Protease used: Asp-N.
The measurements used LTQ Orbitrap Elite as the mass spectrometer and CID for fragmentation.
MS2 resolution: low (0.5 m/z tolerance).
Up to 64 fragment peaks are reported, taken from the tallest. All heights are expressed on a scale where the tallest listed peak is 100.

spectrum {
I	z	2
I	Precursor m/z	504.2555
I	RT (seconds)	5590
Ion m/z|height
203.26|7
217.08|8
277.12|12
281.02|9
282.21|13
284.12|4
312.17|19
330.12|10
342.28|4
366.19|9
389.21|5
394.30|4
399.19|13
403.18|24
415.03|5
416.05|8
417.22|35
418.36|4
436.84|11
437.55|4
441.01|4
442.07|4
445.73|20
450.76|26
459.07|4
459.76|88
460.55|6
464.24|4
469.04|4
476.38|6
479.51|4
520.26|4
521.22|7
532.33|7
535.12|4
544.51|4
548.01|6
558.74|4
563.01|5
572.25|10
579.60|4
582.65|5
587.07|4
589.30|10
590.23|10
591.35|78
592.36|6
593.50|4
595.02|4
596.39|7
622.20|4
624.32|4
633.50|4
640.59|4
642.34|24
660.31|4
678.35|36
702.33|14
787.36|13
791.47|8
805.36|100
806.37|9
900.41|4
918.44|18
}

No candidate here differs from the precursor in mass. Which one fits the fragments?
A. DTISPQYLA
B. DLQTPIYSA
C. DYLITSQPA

A = DTISPQYLA.

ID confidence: 99%
Ions assigned:
203.26,y2
217.08,b2
312.17,b3-H2O
330.12,b3
366.19,y3
389.21,a4
399.19,b4-H2O
417.22,b4
418.36,b4 iso1
591.35,y5
592.36,y5 iso1
624.32,b6-H2O
642.34,b6
660.31,y6-H2O
678.35,y6
787.36,b7-H2O
791.47,y7
805.36,b7
806.37,b7 iso1
900.41,b8-H2O
918.44,b8